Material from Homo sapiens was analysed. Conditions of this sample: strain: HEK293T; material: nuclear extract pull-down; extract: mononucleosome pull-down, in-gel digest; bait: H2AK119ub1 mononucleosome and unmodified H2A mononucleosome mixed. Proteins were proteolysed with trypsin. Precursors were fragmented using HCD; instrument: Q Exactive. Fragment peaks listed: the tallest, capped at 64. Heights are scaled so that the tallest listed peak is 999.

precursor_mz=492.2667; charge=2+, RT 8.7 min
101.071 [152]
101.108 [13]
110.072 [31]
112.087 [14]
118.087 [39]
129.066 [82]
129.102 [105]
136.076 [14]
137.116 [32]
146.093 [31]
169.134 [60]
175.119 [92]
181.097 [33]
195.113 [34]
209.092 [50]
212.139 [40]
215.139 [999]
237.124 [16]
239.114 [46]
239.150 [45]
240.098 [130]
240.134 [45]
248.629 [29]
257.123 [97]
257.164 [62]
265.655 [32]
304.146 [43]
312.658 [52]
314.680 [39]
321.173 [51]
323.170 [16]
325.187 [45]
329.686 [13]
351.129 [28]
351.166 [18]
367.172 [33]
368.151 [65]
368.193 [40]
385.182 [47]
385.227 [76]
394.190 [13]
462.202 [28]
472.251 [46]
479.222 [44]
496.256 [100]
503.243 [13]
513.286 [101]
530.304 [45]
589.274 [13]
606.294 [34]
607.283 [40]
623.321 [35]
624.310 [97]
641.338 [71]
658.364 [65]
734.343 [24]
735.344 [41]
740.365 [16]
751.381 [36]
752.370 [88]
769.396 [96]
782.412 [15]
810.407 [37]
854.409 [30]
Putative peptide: KQQQQQPV (prob. 99%)
Mods: none; Monoisotopic mass: 982.5196 Da; Precursor error: -0.8 ppm; Intensity explained: 55%; Cleavages seen: 4 of 7; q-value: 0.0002; Protein match: DNA-directed RNA polymerase I subunit RPA34 (POLR1G, O15446); Location: 503-510; Protein's organism: Homo sapiens; Observed mass: 982.519 Da; Stretches of unproven order: K1-Q2
Annotation:
101.071 [152] [imm(Q)]
101.108 [13] [a1]
110.072 [31] [?]
112.087 [14] [?]
118.087 [39] [y1]
129.066 [82] [?]
129.102 [105] [?]
136.076 [14] [?]
137.116 [32] [?]
146.093 [31] [?]
169.134 [60] [?]
175.119 [92] [?]
181.097 [33] [?]
195.113 [34] [?]
209.092 [50] [?]
212.139 [40] [?]
215.139 [999] [y2]
237.124 [16] [?]
239.114 [46] [?]
239.150 [45] [b2-H2O]
240.098 [130] [?]
240.134 [45] [b2-NH3]
248.629 [29] [b4-NH3^2]
257.123 [97] [internal QQ]
257.164 [62] [b2]
265.655 [32] [?]
304.146 [43] [?]
312.658 [52] [b5-NH3^2]
314.680 [39] [?]
321.173 [51] [b5^2]
323.170 [16] [?]
325.187 [45] [y3-H2O]
329.686 [13] [?]
351.129 [28] [?]
351.166 [18] [?]
367.172 [33] [?]
368.151 [65] [?]
368.193 [40] [b3-NH3]
385.182 [47] [internal QQQ]
385.227 [76] [?]
394.190 [13] [?]
462.202 [28] [?]
472.251 [46] [?]
479.222 [44] [?]
496.256 [100] [b4-NH3]
503.243 [13] [?]
513.286 [101] [?]
530.304 [45] [?]
589.274 [13] [?]
606.294 [34] [?]
607.283 [40] [?]
623.321 [35] [?]
624.310 [97] [b5-NH3]
641.338 [71] [b5]
658.364 [65] [?]
734.343 [24] [?]
735.344 [41] [?]
740.365 [16] [?]
751.381 [36] [b6-H2O]
752.370 [88] [b6-NH3]
769.396 [96] [b6]
782.412 [15] [?]
810.407 [37] [?]
854.409 [30] [?]